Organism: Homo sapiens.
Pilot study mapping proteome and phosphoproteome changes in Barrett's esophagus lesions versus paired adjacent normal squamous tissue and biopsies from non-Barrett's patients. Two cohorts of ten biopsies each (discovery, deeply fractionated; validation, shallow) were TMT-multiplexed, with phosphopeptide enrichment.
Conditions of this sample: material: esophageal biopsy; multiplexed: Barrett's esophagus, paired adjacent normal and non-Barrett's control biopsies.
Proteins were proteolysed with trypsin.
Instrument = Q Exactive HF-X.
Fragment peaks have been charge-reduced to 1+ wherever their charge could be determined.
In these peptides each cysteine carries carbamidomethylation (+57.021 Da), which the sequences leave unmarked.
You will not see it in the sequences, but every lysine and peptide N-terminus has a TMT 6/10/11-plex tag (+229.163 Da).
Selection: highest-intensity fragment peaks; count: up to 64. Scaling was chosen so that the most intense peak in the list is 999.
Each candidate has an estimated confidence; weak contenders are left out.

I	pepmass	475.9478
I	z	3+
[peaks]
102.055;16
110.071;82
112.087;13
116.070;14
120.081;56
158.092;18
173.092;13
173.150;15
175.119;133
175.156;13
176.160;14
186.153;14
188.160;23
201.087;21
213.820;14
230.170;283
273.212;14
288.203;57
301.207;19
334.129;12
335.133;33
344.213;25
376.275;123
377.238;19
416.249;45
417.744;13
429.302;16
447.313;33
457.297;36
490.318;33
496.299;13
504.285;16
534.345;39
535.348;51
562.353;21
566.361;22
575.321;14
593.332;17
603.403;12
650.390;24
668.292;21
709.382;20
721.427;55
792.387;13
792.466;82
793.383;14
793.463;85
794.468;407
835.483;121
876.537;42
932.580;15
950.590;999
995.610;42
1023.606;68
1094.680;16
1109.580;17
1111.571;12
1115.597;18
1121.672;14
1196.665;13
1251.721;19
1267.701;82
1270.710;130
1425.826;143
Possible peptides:
1) MKGTFVER, probability 0.90
Formula: C58[13C]8H110N14[15N]2O16S
Theoretical neutral mass: 1424.8216 Da
Precursor mass error: +0.0 ppm
Bonds covered: 3 of 7
Organism: Homo sapiens
Precursor neutral mass: 1424.822 Da
Peak annotations:
m/z 102.06: E immonium
m/z 112.09: R-17 immonium
m/z 120.08: F immonium
m/z 158.09: y1-17
m/z 175.12: y1
m/z 230.17: tag ion
m/z 876.54: b4
m/z 995.61: a5
m/z 1023.61: b5
m/z 1251.72: b7
m/z 1425.83: p